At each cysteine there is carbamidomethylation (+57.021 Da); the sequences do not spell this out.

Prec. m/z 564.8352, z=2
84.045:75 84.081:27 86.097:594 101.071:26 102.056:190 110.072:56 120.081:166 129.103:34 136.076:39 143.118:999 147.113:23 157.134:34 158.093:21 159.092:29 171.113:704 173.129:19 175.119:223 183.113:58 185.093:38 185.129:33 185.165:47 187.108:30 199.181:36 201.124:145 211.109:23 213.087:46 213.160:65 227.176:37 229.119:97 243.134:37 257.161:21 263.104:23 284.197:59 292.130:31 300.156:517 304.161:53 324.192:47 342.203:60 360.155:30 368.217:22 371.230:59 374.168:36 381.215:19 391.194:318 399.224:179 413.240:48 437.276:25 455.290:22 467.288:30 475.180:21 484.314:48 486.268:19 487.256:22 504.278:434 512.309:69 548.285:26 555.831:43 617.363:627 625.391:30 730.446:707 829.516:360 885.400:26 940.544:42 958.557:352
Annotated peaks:
143.118: a2
730.446: y6
171.113: b2
617.363: y5
86.097: L/I immonium
300.156: b3
504.278: y4
829.516: y7
958.557: y8
391.194: y3
175.119: y1
102.056: E immonium
399.224: b4
201.124: internal LS
229.119: internal EV
84.045: E-H2O immonium
512.309: b5
213.160: internal VL
342.203: internal IEV
371.230: a4
183.113: internal LS-H2O
304.161: y2
484.314: a5
185.165: internal VL-CO
324.192: internal IEV-H2O
555.831: p-H2O^2
940.544: y8-H2O
243.134: internal IE
227.176: internal LL
199.181: internal LL-CO
374.168: y3-NH3
625.391: b6
211.109: internal EV-H2O
455.290: internal IEVL
487.256: y4-NH3
158.093: y1-NH3
173.129: internal LS-CO
486.268: y4-H2O
381.215: b4-H2O
Shortlist: {"GIEVLLLSER": "firm"}
Formula: C50H89N13O16
Mass error: +0.7 ppm
Share of listed intensity explained: 89%
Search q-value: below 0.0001
Source protein: Chaperone protein HtpG (htpG, Q7N0P4)

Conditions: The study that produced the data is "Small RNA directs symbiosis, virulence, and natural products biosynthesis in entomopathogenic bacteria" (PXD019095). Taxon: Photorhabdus laumondii. Cell pellets lysed in deoxycholate buffer, reduced with TCEP, alkylated with chloroacetamide, trypsin digested, desalted on C18 spin columns; nanoLC C18 30 min gradient on Q Exactive Plus, label-free quantification. Proteins were digested with trypsin.